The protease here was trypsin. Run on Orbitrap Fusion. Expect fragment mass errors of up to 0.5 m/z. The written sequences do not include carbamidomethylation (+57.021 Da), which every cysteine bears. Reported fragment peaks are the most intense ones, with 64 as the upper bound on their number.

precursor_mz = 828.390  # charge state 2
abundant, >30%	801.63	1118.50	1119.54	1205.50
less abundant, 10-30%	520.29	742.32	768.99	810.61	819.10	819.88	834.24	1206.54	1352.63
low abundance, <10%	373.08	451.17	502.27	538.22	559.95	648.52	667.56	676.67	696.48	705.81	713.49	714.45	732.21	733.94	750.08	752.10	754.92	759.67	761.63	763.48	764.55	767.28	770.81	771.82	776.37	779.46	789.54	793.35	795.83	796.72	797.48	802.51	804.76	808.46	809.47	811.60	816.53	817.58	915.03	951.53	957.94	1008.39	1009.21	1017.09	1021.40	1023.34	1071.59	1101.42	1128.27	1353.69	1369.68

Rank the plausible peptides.
1. ATMFSPEEDFNVIR (0.99)

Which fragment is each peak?
763.48 is y6; 1021.40 is y8 +EE; 1118.50 is y9 +P; 559.95 is y9^2; 1205.50 is y10 +S; 1352.63 is y11 +F; 742.32 is y12^2 +M; 451.17 is b4; 538.22 is b5 +S; 1008.39 is b9; 1101.42 is y9-NH3; 520.29 is b5-H2O; 819.10 is precursor-H2O^2; 1009.21 is b9 isotope; 1119.54 is y9 isotope; 1206.54 is y10 isotope; 1353.69 is y11 isotope

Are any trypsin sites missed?
The peptide contains none.